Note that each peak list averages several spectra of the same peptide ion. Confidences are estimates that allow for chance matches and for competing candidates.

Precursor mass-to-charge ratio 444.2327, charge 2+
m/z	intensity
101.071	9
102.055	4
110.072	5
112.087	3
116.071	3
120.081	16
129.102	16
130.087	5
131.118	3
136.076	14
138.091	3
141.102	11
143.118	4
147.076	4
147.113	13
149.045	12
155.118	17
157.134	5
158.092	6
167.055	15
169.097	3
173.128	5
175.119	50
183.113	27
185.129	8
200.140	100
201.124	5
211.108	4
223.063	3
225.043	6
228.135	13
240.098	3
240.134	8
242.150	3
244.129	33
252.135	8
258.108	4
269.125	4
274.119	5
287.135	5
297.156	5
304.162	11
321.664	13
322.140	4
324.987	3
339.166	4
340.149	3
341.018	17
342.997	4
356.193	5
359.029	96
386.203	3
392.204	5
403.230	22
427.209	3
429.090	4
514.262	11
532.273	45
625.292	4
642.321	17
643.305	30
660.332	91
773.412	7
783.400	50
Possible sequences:
1. NLQEVER (99%)
Modified residues: none
Theoretical neutral mass: 886.4508 Da
Cleavages seen: 6 of 6
Protein match: Uncharacterized protein YdhS (ydhS, P77148)
Residues: 333-339
Residues the ladder does not order: none
Matched peaks: 101.071 = imm. Q; 102.055 = imm. E; 112.087 = imm. R-NH3; 158.092 = y1-NH3; 175.119 = y1; 200.140 = a2; 211.108 = b2-NH3; 228.135 = b2; 240.098 = int. QE-H2O; 242.150 = int. LQ; 258.108 = int. QE; 287.135 = y2-NH3; 304.162 = y2; 321.664 = y5-H2O++; 339.166 = b3-NH3; 356.193 = b3; 386.203 = y3-NH3; 403.230 = y3; 514.262 = y4-H2O; 532.273 = y4; 642.321 = y5-H2O; 643.305 = y5-NH3; 660.332 = y5; 773.412 = y6

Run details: The specimen is from Escherichia coli. Fragmentation was done with HCD.